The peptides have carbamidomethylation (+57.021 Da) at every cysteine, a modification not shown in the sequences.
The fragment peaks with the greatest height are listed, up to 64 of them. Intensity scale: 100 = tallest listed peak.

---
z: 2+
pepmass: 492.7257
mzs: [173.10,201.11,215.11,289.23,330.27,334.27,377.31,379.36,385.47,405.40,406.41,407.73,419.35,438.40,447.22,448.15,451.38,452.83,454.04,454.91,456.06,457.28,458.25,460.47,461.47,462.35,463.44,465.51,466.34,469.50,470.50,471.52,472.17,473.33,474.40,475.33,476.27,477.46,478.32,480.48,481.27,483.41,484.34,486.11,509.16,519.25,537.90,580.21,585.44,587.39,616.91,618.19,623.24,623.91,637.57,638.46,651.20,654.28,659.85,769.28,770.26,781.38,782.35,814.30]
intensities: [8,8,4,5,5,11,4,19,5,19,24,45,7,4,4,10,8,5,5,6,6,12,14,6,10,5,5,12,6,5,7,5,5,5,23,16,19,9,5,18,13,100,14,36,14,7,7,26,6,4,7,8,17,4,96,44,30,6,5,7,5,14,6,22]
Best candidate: GLYAADCSK
Match confidence: very high
Close rivals: -
PTMs: only the fixed ones; Monoisotopic mass: 983.4382 Da; Cleavages seen: 4 of 8; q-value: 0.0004; Observed mass: 983.437 Da; Stretches of unproven order: G1-L2, D6-K9
Peak assignments: b3 = 334.27, y7++ = 407.73, b5-H2O = 458.25, b5 = 476.27, precursor-H2O++ = 483.41, y4 = 509.16, y5 = 580.21, y6 = 651.20, y7 = 814.30

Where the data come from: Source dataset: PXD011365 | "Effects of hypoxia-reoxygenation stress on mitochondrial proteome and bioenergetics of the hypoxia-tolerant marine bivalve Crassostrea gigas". Derived from Magallana gigas. The sample: material: gill mitochondria; extract: phosphoprotein-enriched mitochondrial proteins. Protease: trypsin. Fragment m/z values are accurate only to about 0.5.